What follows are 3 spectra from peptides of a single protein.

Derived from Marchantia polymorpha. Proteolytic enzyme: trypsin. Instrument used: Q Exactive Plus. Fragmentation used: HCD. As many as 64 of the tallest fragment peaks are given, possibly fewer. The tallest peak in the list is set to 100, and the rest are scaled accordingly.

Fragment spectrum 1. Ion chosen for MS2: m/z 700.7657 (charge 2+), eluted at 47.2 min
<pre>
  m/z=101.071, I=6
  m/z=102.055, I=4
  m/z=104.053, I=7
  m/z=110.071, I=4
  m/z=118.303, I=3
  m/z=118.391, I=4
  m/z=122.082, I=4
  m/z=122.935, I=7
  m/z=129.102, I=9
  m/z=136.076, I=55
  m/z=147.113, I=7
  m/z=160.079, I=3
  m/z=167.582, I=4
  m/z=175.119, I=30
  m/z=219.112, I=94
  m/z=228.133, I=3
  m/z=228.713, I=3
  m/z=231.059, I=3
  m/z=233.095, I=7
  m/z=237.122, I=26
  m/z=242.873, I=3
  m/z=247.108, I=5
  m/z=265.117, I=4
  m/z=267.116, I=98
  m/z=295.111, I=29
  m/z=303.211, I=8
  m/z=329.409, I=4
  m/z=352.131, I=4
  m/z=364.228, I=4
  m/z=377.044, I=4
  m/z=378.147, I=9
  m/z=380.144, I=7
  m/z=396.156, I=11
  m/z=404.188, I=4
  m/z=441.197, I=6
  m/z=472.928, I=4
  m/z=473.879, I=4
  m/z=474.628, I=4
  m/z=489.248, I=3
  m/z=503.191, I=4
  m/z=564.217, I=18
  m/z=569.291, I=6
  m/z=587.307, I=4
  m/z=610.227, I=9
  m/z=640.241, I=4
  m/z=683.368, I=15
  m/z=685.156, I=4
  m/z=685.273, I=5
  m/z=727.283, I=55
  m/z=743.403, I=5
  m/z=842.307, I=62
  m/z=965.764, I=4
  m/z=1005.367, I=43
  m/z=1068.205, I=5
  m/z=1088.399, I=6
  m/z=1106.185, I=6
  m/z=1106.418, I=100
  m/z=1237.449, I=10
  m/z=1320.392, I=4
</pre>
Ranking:
1) YMTYDYC(cam)NDR (prob. 99%)
Matched peaks:
| m/z | ion |
|---|---|
| 175.119 | y_1 |
| 404.188 | y_3 |
| 564.217 | y_4 |
| 727.283 | y_5 |
| 842.307 | y_6 |
| 1005.367 | y_7 |
| 503.191 | y_7²⁺ |
| 1106.418 | y_8 |
| 1237.449 | y_9 |
| 295.111 | b_2 |
| 396.156 | b_3 |
| 1088.399 | y_8-H2O |
| 610.227 | y_9-H2O²⁺ |
| 378.147 | b_3-H2O |
| 267.116 | a_2 |
| 233.095 | int. MT |
| 237.122 | int. TY-CO |
| 247.108 | int. TY-H2O |
| 265.117 | int. TY |
| 380.144 | int. TYD |
| 104.053 | imm. M |
| 136.076 | imm. Y |

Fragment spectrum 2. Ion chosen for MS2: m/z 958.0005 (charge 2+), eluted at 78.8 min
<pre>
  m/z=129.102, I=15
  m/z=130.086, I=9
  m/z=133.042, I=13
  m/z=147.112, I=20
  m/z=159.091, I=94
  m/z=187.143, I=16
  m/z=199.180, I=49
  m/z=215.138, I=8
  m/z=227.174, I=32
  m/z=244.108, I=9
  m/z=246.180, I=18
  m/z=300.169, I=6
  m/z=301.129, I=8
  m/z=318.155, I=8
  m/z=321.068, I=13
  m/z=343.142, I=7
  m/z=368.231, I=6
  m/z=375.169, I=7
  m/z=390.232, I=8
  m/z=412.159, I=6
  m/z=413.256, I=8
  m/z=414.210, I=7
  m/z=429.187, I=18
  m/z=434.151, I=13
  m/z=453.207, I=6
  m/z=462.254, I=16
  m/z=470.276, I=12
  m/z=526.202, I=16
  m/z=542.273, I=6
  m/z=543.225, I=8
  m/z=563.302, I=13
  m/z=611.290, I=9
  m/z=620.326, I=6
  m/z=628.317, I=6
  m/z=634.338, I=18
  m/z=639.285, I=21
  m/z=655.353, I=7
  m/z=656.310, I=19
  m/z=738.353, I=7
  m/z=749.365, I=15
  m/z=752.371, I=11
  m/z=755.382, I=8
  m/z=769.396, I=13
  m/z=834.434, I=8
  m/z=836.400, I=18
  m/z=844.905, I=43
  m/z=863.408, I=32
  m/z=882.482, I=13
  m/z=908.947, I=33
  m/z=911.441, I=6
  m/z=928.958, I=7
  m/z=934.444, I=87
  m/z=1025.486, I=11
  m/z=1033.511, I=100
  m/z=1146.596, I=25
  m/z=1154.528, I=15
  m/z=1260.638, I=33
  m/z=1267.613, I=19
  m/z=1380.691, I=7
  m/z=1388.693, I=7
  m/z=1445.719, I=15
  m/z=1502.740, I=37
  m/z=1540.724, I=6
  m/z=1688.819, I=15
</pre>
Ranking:
1) IIWGGQNIVANDATSEVK (prob. 99%)
Matched peaks:
| m/z | ion |
|---|---|
| 147.112 | y_1 |
| 246.180 | y_2 |
| 462.254 | y_4 |
| 563.302 | y_5 |
| 634.338 | y_6 |
| 749.365 | y_7 |
| 863.408 | y_8 |
| 934.444 | y_9 |
| 1033.511 | y_10 |
| 1146.596 | y_11 |
| 1260.638 | y_12 |
| 1388.693 | y_13 |
| 1445.719 | y_14 |
| 1502.740 | y_15 |
| 1688.819 | y_16 |
| 844.905 | y_16²⁺ |
| 227.174 | b_2 |
| 413.256 | b_3 |
| 470.276 | b_4 |
| 655.353 | b_6 |
| 769.396 | b_7 |
| 882.482 | b_8 |
| 129.102 | y_1-H2O |
| 130.086 | y_1-NH3 |
| 836.400 | y_16-NH3²⁺ |
| 752.371 | b_7-NH3 |
| 199.180 | a_2 |
| 244.108 | int. WG |
| 300.169 | int. IW |
| 301.129 | int. WGG |
| 414.210 | int. IWGG |
| 429.187 | int. WGGQ |
| 159.091 | imm. W |

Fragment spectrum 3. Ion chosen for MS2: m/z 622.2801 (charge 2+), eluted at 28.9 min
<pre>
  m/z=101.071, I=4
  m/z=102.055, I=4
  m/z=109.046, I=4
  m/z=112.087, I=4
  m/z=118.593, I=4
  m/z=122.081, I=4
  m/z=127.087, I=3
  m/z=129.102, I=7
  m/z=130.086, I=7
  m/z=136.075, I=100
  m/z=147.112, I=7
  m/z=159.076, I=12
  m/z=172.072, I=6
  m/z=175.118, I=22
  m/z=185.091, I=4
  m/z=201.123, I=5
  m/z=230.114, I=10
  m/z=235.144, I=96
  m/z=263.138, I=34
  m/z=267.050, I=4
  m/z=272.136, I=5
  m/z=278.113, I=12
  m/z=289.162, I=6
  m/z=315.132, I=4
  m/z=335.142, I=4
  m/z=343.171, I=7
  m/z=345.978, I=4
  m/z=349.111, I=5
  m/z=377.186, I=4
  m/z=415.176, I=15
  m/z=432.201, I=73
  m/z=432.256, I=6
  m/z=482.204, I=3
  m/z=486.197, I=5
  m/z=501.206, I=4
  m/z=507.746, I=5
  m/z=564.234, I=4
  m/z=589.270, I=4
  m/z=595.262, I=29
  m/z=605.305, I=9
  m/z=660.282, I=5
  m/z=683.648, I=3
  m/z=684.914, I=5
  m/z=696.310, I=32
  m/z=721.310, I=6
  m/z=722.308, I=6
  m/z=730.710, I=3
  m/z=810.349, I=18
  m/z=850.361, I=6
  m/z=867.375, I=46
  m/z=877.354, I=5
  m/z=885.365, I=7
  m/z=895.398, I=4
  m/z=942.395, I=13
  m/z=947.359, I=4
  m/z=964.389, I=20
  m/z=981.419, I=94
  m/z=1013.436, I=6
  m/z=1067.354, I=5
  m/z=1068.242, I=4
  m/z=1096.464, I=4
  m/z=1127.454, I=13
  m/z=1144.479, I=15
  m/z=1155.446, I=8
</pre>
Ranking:
1) VYNGNTYPC(cam)R (prob. 99%)
Matched peaks:
| m/z | ion |
|---|---|
| 175.118 | y_1 |
| 432.201 | y_3 |
| 595.262 | y_4 |
| 696.310 | y_5 |
| 810.349 | y_6 |
| 867.375 | y_7 |
| 981.419 | y_8 |
| 1144.479 | y_9 |
| 263.138 | b_2 |
| 415.176 | y_3-NH3 |
| 964.389 | y_8-NH3 |
| 482.204 | y_8-H2O²⁺ |
| 1127.454 | y_9-NH3 |
| 564.234 | y_9-NH3²⁺ |
| 235.144 | a_2 |
| 172.072 | int. NG |
| 278.113 | int. YN |
| 112.087 | imm. R-NH3 |
| 136.075 | imm. Y |

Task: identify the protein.
Xyloglucan endotransglucosylase/hydrolase (AXG93_700s1030, A0A176WQ26).

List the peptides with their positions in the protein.
IIWGGQNIVANDATSEVK (29-46), VYNGNTYPCR (219-228), YMTYDYCNDR (259-268).

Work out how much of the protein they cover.
38 of its 287 residues (13%).